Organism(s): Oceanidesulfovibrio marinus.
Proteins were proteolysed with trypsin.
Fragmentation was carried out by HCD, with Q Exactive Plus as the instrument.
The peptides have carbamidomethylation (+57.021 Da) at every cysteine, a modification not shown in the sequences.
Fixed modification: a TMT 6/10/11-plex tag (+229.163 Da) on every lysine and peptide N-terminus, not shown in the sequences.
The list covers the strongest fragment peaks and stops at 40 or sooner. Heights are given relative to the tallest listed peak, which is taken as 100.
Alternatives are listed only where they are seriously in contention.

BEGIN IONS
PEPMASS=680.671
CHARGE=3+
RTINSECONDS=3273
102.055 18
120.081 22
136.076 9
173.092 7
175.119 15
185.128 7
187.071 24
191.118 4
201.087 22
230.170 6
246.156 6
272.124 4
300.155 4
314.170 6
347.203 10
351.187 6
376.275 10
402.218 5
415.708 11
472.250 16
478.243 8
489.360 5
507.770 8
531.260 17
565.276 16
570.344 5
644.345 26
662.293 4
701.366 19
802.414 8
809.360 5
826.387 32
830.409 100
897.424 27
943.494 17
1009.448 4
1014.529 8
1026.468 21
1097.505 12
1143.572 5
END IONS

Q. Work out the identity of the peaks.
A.
- imm. E, 102.06
- imm. F, 120.08
- internal TA, 173.09
- y1, 175.12
- internal LA, 185.13
- internal GE, 187.07
- internal AE, 201.09
- tag ion, 230.17
- y2, 246.16
- internal AEA, 272.12
- internal EIG, 300.16
- internal ELA, 314.17
- y3, 347.20
- b2, 402.22
- y4, 478.24
- b3, 531.26
- y5, 565.28
- b4, 644.35
- y6-NH3, 662.29
- b5, 701.37
- a6, 802.41
- y7-NH3, 809.36
- y7, 826.39
- b6, 830.41
- y8, 897.42
- b7, 943.49
- y9-NH3, 1009.45
- b8, 1014.53
- y9, 1026.47
- y10, 1097.51
- b9, 1143.57

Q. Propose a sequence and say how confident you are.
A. GDEIGELAEAFNSMTAR (confidence 0.99)

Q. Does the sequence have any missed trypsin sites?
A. There are none.

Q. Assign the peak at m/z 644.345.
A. At m/z 644.345 the ion is b4, which denotes the first 4 residues (GDEI), charge 1+.

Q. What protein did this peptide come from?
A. Sensory/regulatory protein RpfC (DQK91_09240, A0A6P1ZGW1), residues 358 to 374 (shared; other genes: 1).

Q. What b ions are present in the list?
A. b2, b3, b4, b5, b6, b7, b8 and b9.